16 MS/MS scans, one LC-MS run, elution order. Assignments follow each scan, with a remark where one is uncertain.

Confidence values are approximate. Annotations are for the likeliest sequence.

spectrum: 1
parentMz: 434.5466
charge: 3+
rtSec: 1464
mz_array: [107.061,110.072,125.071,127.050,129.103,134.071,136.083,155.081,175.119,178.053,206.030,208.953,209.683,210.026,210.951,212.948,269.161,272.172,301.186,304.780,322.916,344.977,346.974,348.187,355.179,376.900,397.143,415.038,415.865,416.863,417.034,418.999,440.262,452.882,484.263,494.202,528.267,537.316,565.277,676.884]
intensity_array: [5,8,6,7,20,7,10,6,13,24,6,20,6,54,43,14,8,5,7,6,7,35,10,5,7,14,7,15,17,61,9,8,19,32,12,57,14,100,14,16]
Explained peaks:
  175.12 y1 +R
  272.17 y2 +P
  440.26 y4 +PA
  537.32 y5 +P
  269.16 y5 2+
  494.20 internal PSGDH
  110.07 imm(H)
Interpretation: GDPSGDHVPPAPR
Confidence: 0.70

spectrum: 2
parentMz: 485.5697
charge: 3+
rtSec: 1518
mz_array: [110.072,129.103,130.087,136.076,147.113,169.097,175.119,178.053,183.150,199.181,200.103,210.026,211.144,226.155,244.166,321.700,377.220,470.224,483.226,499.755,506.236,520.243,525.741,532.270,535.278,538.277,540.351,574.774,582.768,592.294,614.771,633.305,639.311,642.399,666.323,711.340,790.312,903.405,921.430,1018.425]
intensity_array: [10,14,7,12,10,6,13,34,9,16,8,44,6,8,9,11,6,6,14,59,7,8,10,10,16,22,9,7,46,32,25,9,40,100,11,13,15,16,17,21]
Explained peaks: none
Interpretation: no reliable match

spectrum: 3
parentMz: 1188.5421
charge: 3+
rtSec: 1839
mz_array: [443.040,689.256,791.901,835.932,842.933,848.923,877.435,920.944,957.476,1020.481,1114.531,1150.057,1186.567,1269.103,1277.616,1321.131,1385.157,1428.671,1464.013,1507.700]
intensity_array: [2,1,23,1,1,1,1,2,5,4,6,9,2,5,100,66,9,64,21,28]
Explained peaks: none
Interpretation: unknown

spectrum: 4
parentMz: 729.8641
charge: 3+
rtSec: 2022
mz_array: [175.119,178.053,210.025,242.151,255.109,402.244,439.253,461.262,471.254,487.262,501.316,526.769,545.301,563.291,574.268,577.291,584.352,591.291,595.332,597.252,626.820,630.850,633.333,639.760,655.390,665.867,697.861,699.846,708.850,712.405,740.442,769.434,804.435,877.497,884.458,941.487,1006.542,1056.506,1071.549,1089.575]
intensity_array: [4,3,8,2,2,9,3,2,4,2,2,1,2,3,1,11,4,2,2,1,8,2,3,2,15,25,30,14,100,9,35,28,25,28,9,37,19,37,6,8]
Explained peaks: none
Interpretation: no confident match

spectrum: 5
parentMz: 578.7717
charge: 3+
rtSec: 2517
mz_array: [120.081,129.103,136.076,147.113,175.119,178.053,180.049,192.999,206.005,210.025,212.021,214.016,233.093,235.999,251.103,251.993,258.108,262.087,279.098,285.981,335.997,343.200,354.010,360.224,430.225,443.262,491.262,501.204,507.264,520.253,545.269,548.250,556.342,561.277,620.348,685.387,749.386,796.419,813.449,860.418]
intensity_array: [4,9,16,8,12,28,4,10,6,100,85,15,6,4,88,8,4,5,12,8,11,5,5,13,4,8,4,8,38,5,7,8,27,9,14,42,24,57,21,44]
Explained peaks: none
Interpretation: no peptide assigned

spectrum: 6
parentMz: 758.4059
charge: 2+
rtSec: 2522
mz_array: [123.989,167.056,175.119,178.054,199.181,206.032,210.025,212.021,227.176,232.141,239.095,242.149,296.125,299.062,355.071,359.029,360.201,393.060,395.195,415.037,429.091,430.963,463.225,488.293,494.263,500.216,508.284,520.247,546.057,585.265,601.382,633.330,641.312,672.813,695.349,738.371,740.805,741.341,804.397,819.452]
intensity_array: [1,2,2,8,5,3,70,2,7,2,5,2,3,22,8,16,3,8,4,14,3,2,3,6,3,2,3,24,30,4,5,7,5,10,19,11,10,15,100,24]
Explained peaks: none
Interpretation: not identified

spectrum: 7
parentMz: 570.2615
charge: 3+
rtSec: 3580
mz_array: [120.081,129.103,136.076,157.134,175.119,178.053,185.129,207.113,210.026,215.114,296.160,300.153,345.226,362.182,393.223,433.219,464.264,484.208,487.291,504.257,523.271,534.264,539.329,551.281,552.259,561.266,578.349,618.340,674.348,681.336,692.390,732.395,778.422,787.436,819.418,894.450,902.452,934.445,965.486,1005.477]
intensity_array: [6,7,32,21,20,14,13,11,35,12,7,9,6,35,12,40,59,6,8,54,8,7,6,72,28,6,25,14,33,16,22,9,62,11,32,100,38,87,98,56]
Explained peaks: none
Interpretation: no reliable match

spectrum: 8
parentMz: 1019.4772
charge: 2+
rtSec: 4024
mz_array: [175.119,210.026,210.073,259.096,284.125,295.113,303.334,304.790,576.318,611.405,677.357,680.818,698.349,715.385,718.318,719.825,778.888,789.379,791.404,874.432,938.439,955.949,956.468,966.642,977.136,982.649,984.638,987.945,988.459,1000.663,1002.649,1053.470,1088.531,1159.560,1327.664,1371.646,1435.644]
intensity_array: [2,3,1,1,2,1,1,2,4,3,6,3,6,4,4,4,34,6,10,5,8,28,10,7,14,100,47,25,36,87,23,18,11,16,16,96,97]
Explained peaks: none
Interpretation: unidentified

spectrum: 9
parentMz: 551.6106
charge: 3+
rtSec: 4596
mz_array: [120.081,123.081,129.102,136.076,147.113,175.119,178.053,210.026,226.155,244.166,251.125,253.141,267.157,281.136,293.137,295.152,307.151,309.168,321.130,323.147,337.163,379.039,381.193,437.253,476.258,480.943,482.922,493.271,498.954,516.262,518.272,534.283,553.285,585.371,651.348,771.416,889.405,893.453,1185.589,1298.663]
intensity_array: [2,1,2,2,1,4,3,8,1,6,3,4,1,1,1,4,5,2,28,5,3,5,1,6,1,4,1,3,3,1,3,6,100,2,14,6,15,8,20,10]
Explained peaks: none
Interpretation: no reliable match

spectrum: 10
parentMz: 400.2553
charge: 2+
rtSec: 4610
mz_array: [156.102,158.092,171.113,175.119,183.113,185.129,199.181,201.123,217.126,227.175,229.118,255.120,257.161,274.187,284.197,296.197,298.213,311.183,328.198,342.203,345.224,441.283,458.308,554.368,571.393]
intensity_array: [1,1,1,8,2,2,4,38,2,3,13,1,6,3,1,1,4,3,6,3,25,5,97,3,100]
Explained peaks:
  175.12 y1 +R
  274.19 y2 +V
  345.22 y3 +A
  458.31 y4 +L
  571.39 y5 +I
  229.12 b2 +DL
  342.20 b3 +I
  158.09 y1-NH3
  257.16 y2-NH3
  328.20 y3-NH3
  441.28 y4-NH3
  554.37 y5-NH3
  201.12 a2
  171.11 internal AV
  185.13 internal LA
  199.18 internal LI-CO
  227.18 internal LI
  284.20 internal LAV
  298.21 internal ILA
Interpretation: DLILAVR
Confidence: 0.90
Modifications: none | Mass error: -0.4 ppm | Intensity explained: 97%

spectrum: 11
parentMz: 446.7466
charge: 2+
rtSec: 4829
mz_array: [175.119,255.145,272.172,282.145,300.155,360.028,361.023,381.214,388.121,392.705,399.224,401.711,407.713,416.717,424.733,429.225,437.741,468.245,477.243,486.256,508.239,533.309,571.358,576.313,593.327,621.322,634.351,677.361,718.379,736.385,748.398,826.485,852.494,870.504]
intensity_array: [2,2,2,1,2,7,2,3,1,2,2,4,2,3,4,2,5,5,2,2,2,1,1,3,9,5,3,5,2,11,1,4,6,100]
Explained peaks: none
Interpretation: unassigned

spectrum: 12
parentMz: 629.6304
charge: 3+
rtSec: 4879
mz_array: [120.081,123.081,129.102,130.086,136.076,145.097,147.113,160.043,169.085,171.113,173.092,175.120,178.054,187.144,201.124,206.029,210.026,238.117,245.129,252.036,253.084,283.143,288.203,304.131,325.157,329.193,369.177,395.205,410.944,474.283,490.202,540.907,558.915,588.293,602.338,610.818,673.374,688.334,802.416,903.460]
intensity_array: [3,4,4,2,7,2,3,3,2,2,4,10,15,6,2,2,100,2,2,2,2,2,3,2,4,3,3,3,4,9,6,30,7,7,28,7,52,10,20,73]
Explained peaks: none
Interpretation: no confident match

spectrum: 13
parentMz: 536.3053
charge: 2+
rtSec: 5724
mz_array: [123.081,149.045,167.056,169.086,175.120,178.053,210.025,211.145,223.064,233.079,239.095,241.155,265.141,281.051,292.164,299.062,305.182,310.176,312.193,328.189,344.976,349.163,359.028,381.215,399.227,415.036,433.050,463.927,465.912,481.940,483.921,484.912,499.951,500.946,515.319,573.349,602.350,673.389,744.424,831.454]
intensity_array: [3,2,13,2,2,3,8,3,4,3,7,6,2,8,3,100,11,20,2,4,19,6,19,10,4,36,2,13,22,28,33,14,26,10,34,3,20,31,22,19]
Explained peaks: none
Interpretation: none found

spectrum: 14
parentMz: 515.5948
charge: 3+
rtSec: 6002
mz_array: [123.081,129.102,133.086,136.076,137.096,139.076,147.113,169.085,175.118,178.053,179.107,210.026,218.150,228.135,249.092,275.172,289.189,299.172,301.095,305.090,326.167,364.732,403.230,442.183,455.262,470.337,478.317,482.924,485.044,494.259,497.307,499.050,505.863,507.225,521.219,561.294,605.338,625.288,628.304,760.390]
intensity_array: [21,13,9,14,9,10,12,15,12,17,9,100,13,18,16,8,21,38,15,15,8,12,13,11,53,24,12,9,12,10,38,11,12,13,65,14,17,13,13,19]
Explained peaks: none
Interpretation: no peptide assigned

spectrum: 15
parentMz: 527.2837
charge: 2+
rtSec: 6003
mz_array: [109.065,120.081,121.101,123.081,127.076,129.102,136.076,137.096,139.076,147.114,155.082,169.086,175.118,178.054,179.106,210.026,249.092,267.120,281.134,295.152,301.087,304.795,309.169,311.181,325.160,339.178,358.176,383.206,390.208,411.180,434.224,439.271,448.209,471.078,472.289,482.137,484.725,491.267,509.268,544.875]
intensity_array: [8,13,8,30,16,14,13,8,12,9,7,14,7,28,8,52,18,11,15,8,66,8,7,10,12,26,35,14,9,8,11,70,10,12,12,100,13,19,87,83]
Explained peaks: none
Interpretation: unknown

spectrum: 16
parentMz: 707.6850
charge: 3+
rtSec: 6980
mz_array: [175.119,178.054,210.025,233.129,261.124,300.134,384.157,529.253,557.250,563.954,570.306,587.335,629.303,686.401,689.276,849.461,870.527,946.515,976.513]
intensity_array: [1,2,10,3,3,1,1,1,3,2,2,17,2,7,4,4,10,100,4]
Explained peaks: none
Interpretation: no reliable match

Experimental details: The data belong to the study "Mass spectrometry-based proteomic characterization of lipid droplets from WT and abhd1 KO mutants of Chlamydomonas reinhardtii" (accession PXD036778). This sample is of Chlamydomonas reinhardtii origin. Lipid droplets isolated by sucrose gradient flotation from French-press lysed N-starved cells, detergent and salt washed, trypsin digested, nanoLC-MS/MS on Q Exactive HF, label-free. Recorded for this sample: material: isolated lipid droplets; treatment: nitrogen starvation; genotype: abhd1-1 knockout. The digesting enzyme was trypsin. Instrument used: Q Exactive HF.